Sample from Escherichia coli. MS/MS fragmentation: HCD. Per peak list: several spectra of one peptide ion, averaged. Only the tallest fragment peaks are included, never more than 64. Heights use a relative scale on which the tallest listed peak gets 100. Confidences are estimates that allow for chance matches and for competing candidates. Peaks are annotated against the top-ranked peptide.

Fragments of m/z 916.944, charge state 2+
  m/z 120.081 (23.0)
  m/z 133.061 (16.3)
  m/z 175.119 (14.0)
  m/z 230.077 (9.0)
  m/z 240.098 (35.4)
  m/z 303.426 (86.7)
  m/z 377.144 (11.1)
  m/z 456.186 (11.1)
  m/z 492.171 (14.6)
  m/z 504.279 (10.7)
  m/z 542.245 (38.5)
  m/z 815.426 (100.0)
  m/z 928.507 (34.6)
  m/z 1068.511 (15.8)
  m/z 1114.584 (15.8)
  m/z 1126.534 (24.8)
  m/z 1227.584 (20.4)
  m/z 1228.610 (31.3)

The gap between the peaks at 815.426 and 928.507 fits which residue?
The peaks are 113.081 apart, matching leucine or isoleucine (L/I) with residue mass 113.084.

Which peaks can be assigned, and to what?
y1 (175.12), y4 (504.28), y7 (815.43), y8 (928.51), y9 (1114.58), b2 (230.08), b3 (377.14), b4 (492.17), F immonium (120.08)

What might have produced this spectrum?
NDFDLNWIPVDSIER
Assignment confidence: 0.99
Other contenders: -

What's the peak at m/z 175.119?
m/z 175.119 is y1: the last residue (R), charge 1+.

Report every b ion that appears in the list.
b2, b3 and b4.

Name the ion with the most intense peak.
Peak m/z 815.426 -> y7: the last 7 residues (PVDSIER), charge 1+.

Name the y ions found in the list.
y1, y4, y7, y8 and y9.